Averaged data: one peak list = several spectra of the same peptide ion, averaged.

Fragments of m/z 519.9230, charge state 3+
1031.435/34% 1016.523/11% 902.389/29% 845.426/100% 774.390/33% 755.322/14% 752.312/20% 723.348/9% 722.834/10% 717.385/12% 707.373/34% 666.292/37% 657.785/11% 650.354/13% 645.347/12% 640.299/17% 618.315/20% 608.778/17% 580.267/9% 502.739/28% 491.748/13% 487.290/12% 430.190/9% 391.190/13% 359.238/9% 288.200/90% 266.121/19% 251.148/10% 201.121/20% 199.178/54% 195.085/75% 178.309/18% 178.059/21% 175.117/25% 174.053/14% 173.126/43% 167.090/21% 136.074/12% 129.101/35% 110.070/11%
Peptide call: LIDGKEFDNSYTR (confidence 0.99)
Modified residues: none; Elemental formula: C68H104N18O24; Calculated mass: 1556.7471 Da; Intensity explained: 28%; Cleavages seen: 9 of 12; Protein match: FKBP-type peptidyl-prolyl cis-trans isomerase FkpA (fkpA, P45523); Taxon: Escherichia coli; Stretches of unproven order: N9-T12
Fragment ions: Imm-Y at 136.074; y1 at 175.117; a2 at 199.178; internal DGKE at 430.190; y9^2+ at 580.267; y10^2+ at 608.778; y5 at 640.299; y11-NH3^2+ at 657.785; y11^2+ at 666.292; y12^2+ at 722.834; y6 at 755.322; y7 at 902.389; y8 at 1031.435

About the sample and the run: Organism of origin: Escherichia coli. Fragmentation was carried out by HCD.